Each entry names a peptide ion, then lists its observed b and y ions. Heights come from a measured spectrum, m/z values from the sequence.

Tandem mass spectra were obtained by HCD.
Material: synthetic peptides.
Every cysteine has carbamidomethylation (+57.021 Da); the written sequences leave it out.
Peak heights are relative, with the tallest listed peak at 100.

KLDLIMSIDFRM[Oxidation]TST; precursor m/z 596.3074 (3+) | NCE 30
(104.052 24) imm. M
(120.066 98) y1
(207.098 19) y2
(242.186 9) b2
(357.213 17) b3
(401.231 12) b7^2
(470.297 34) b4
(583.381 100) b5
(611.282 17) y5
(666.871 9) b11^2
(714.422 50) b6
(740.389 14) b12^2
(758.350 31) y6
(790.912 28) b13^2
(801.454 75) b7
(834.428 21) b14^2
(873.377 67) y7
(986.461 8) y8
(1029.565 23) b9
(1073.493 15) y9

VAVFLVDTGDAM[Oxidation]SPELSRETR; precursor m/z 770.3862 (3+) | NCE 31
(171.113 96) b2
(175.119 21) y1
(270.181 65) b3
(276.167 30) y2
(405.209 4) y3
(417.250 18) b4
(494.265 9) y8^2
(530.334 20) b5
(537.781 7) y9^2
(561.310 2) y4
(611.298 5) y10^2
(629.402 3) b6
(646.817 81) y11^2
(648.342 2) y5
(704.330 11) y12^2
(732.841 27) y13^2
(761.426 11) y6
(783.365 93) y14^2
(840.878 97) y15^2
(890.413 100) y16^2
(946.955 61) y17^2
(987.522 6) y8
(1017.496 2) b19^2
(1020.489 53) y18^2
(1070.023 11) y19^2
(1074.554 5) y9
(1105.542 5) y20^2

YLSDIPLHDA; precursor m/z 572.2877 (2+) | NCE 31
(277.155 28) b2
(342.141 56) y3
(364.187 5) b3
(455.225 6) y4
(479.214 7) b4
(552.278 100) y5
(665.362 20) y6
(780.389 5) y7
(867.421 64) y8
(980.505 7) y9

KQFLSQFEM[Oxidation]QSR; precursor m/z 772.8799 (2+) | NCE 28
(175.119 22) y1
(257.161 29) b2
(262.151 12) y2
(390.210 13) y3
(404.229 30) b3
(514.727 4) y8^2
(517.313 40) b4
(537.245 20) y4
(604.345 12) b5
(666.288 27) y5
(708.832 17) y11^2
(813.356 53) y6
(879.472 11) b7
(941.415 32) y7
(1008.515 12) b8
(1028.447 100) y8
(1141.531 56) y9
(1288.599 77) y10
(1416.658 14) y11

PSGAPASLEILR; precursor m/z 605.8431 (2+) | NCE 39
(175.119 90) y1
(185.092 37) b2
(242.114 59) b3
(288.203 39) y2
(313.151 31) b4
(401.287 12) y3
(449.771 7) y8^2
(530.330 7) y4
(643.414 6) y5
(730.446 16) y6
(801.483 14) y7
(898.536 100) y8
(969.573 9) y9
(1026.594 24) y10
(1113.626 30) y11

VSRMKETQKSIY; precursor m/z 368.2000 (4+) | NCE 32
(182.081 100) y1
(295.165 4) y2
(343.209 9) b3
(366.197 10) b6^2
(392.545 5) b10^3
(457.575 8) y11^3
(474.249 6) b4
(498.772 5) y8^2
(510.292 8) y4
(544.798 12) b9^2
(564.292 5) y9^2
(588.314 14) b10^2
(602.344 12) b5
(731.387 7) b6
(960.493 11) b8

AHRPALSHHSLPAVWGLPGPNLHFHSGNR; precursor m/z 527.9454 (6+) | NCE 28
(175.119 8) y1
(209.103 2) b2
(285.641 2) y5^2
(346.183 5) y3
(365.204 5) b3
(393.532 4) y10^3
(403.220 4) b11^3
(427.704 5) y7^2
(433.215 10) y4
(435.571 4) b12^3
(444.890 50) y12^3
(459.250 13) b13^3
(484.246 3) y8^2
(492.272 4) b14^3
(504.268 6) b9^2
(541.268 3) y9^2
(547.784 13) b10^2
(554.299 4) b15^3
(563.618 1) y15^3
(570.274 15) y5
(573.306 19) b16^3
(589.794 27) y10^2
(604.326 35) b11^2
(618.305 38) y11^2
(646.378 2) b6
(652.852 7) b12^2
(666.831 100) y12^2
(688.371 62) b13^2
(690.366 3) y19^3
(717.343 15) y6
(737.905 39) b14^2
(751.884 2) y14^2
(854.402 14) y7
(859.455 18) b16^2
(870.469 5) b8
(967.486 2) y8
(1207.644 2) b11

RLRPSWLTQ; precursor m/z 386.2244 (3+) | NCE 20
(147.076 26) y1
(248.124 6) y2
(398.732 9) b6^2
(455.275 53) b7^2
(505.798 100) b8^2

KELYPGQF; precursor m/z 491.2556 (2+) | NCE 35
(166.086 94) y1
(258.145 28) b2
(267.650 1) b4^2
(294.145 9) y2
(316.176 5) b5^2
(344.687 4) b6^2
(351.166 6) y3
(371.229 23) b3
(448.219 33) y4
(534.292 100) b4
(611.282 4) y5
(631.345 4) b5
(688.366 21) b6
(816.425 14) b7